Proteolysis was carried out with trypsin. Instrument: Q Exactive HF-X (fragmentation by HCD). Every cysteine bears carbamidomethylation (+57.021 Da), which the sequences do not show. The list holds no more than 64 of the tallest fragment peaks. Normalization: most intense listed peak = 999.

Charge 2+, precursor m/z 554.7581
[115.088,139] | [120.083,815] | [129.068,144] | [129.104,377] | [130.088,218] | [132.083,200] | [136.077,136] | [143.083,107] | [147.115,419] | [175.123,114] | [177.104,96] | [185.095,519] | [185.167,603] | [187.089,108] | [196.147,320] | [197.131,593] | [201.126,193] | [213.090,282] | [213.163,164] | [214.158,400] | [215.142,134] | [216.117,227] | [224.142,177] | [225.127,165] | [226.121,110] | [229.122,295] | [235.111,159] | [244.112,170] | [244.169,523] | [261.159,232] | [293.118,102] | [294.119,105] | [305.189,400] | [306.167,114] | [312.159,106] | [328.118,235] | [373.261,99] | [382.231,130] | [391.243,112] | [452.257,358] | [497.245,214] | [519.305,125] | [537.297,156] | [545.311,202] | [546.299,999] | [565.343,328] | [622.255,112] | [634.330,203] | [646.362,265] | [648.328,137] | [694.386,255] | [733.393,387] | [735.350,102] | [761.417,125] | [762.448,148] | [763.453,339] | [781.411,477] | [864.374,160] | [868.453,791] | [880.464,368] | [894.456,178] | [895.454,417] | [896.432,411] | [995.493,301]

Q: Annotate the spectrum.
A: 147.12 -> y1; 244.17 -> y2; 391.24 -> y3; 519.31 -> y4; 634.33 -> y5; 896.43 -> y7; 497.25 -> y8^2; 213.09 -> b2; 328.12 -> b3; 129.10 -> y1-H2O; 130.09 -> y1-NH3; 185.10 -> a2; 120.08 -> imm(F)

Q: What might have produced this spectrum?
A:
#1 DPDFDQFPK - 0.99
Probable co-eluting peptide: IDFSTGDVVR [z=2] - 175.12 -> y1; 229.12 -> b2; 373.26 -> y3; 545.31 -> y5; 646.36 -> y6; 733.39 -> y7; 880.46 -> y8; 995.49 -> y9